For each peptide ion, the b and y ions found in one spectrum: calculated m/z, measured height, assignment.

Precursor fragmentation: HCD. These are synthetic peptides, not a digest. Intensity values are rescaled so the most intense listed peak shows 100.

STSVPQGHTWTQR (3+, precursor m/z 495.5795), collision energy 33
175.1190, 3 [y1]
189.0870, 12 [b2]
276.1190, 2 [b3]
303.1775, 1 [y2]
404.2252, 4 [y3]
414.7092, 3 [y6²⁺]
443.2199, 4 [y7²⁺]
507.2492, 6 [y8²⁺]
555.7756, 100 [y9²⁺]
590.3045, 7 [y4]
605.3098, 5 [y10²⁺]
648.8258, 3 [y11²⁺]
691.3522, 11 [y5]
828.4111, 5 [y6]
885.4326, 21 [y7]
1013.4911, 4 [y8]
1110.5439, 8 [y9]

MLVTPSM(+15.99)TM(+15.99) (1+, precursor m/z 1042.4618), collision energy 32
166.0532, 4 [y1]
245.1318, 15 [b2]
267.1009, 15 [y2]
344.2002, 8 [b3]
414.1363, 14 [y3]
445.2479, 8 [b4]
501.1683, 8 [y4]
598.2211, 100 [y5]
699.2688, 20 [y6]
776.3681, 2 [b7]

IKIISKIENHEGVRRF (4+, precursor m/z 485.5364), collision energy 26
166.0863, 3 [y1]
242.1863, 9 [b2]
317.6928, 3 [y5²⁺]
355.2704, 3 [b3]
419.5547, 3 [y10³⁺]
462.2530, 2 [y11³⁺]
491.2637, 11 [y12³⁺]
507.7650, 3 [y8²⁺]
528.9584, 23 [y13³⁺]
566.6530, 100 [y14³⁺]
572.2863, 7 [y9²⁺]
609.3514, 24 [y15³⁺]
628.8284, 6 [y10²⁺]
692.8759, 2 [y11²⁺]
736.3918, 12 [y12²⁺]
792.9339, 2 [y13²⁺]

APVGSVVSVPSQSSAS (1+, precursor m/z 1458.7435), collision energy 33
169.0972, 10 [b2]
268.1656, 28 [b3]
325.1870, 29 [b4]
351.1510, 3 [y4]
412.2191, 39 [b5]
479.2096, 7 [y5]
511.2875, 69 [b6]
566.2416, 3 [y6]
610.3559, 41 [b7]
663.2944, 100 [y7]
697.3879, 34 [b8]
762.3629, 12 [y8]
796.4564, 14 [b9]

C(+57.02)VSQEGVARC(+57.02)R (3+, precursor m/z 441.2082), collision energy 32
175.1190, 4 [y1]
260.1064, 3 [b2]
335.1496, 1 [y2]
359.6925, 10 [y6²⁺]
424.2138, 6 [y7²⁺]
488.2431, 7 [y8²⁺]
531.7591, 100 [y9²⁺]
581.2933, 13 [y10²⁺]